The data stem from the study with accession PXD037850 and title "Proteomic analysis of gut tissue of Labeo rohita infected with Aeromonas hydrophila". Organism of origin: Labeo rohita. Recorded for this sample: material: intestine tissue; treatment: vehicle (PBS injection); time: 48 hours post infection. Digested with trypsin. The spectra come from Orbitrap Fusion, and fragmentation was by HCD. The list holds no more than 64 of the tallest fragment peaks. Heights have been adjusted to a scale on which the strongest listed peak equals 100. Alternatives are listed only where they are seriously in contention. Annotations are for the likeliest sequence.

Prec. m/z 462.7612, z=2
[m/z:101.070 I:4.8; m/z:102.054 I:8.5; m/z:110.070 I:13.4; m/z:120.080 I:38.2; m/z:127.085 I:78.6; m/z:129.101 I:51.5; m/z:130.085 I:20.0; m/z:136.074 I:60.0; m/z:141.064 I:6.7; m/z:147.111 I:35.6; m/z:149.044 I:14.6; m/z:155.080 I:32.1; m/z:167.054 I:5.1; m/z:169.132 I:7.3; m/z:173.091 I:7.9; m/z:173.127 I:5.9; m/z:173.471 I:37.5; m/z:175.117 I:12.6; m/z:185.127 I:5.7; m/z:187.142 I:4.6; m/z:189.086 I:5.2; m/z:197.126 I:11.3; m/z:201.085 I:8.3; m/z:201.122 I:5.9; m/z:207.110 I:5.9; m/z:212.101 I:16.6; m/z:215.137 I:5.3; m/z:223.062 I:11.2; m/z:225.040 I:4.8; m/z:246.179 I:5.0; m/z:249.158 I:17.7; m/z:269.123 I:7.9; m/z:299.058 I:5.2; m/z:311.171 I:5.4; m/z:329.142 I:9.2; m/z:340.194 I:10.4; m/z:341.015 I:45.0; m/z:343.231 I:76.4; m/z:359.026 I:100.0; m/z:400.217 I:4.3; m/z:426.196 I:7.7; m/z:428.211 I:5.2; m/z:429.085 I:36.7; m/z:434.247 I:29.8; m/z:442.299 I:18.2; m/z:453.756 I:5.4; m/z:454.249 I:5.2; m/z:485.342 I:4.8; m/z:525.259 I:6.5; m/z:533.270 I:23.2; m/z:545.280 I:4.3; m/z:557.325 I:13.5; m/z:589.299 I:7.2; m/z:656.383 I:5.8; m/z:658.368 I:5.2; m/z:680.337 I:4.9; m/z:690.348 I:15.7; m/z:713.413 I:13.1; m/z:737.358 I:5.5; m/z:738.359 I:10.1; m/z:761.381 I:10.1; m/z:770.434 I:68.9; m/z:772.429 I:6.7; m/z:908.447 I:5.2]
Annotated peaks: 127.085 a(2); 129.101 y(1)-H2O; 130.085 y(1)-NH3; 147.111 y(1); 155.080 b(2); 212.101 b(3); 246.179 y(2); 269.123 b(4); 311.171 internal-PGGV; 329.142 internal-GGVD; 343.231 y(3); 426.196 internal-PGGVD; 434.247 y(9)^2+; 442.299 y(4); 453.756 prec-H2O^2+; 525.259 internal-PGGVDV; 557.325 y(5); 713.413 y(7); 770.434 y(8)
Best hit: GPGGVDVPVK (0.99)
Chemical formula: C41H69N11O13; Theoretical neutral mass: 923.5076 Da; Mass error: +0.2 ppm; Share of listed intensity explained: 44%; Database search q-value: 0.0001; Neutral mass: 923.508 Da
Apparently also in the isolation window: YLAEFATGNDRK [z=3] - 589.299 y(5); 690.348 y(6); 761.381 y(7); 908.447 y(8)